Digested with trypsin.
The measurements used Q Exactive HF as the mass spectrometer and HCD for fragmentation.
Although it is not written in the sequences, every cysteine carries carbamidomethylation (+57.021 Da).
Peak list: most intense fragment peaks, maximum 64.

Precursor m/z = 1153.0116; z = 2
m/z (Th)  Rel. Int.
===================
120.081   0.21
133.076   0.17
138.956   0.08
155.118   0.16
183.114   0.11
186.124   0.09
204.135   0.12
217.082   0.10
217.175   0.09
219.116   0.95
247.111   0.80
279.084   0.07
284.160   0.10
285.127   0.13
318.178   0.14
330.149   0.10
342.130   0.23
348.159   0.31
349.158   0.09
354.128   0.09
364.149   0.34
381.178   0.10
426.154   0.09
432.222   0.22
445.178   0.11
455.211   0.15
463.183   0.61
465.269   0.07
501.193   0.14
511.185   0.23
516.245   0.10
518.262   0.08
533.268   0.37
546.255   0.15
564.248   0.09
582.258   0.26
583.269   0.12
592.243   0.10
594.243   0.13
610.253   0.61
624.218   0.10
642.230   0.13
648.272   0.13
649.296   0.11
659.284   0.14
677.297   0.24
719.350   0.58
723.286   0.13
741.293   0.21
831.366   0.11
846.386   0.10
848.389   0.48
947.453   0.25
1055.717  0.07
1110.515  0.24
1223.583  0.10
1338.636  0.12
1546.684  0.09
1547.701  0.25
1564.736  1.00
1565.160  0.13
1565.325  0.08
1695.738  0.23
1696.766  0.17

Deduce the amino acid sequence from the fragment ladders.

Precursor at m/z 1153.0116 and 2+, hence neutral mass 2304.009 Da.

y series, read from the C-terminus, beginning at water plus a proton (19.018):
y2 204.135: +185.117 = a gap that could be G + K
y3 318.178: +114.043 = N
y4 432.222: +114.044 = N
y5 533.268: +101.046 = T
y6 719.350: +186.082 = W
y7 848.389: +129.039 = E
y8 947.453: +99.064 = V
y9 1110.515: +163.062 = Y
y10 1223.583: +113.068 = L/I
y ion 1695.738: +472.155 = an unassigned stretch
Beyond the last y ion, up to the whole peptide (MH+): 609.28 = an unassigned stretch

b series (read from the N-terminus; start 1.007, a proton):
b2 247.111: +246.104 = a gap that could be M(+15.99) + V
b3 348.159: +101.048 = T
b4 463.183: +115.024 = D
b5 610.253: +147.070 = F
b6 741.293: +131.040 = M

Given the precursor mass, the b ion at 741.293 and the y ion at 1223.583 break bonds that are 341.15 apart: an unassigned stretch

The steps fix {246.104}TDFM{341.15}LYVEWTNN{185.117}, where a mass stands for residues that they leave open. Read L as L or I.

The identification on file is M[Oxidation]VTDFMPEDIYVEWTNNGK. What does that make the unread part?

246.104: M[Oxidation]V, 246.104 by calculation
341.15: PED, 341.122 by calculation
185.117: GK, 185.116 by calculation
Peptide mass: 2304.008 Da (calculated).

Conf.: 99%
What each peak is: immonium F at 120.08; b2-CH4SO at 183.11; y2-H2O at 186.12; y2 at 204.14; internal-TD at 217.08; a2 at 219.12; b2 at 247.11; b3-CH4SO at 284.16; y3 at 318.18; b3-H2O at 330.15; internal-PED at 342.13; b3 at 348.16; internal-TDF at 364.15; y4 at 432.22; b4-H2O at 445.18; internal-PEDI at 455.21; b4 at 463.18; y5-NH3 at 516.25; y5 at 533.27; b5-CH4SO at 546.26; a5 at 582.26; b5-H2O at 592.24; b5 at 610.25; b6-CH4SO at 677.30; y6 at 719.35; b6-H2O at 723.29; b6 at 741.29; y7-NH3 at 831.37; y7 at 848.39; y8 at 947.45; y9 at 1110.52; y10 at 1223.58; y11 at 1338.64; y13-NH3 at 1547.70; y13 at 1564.74; y14 at 1695.74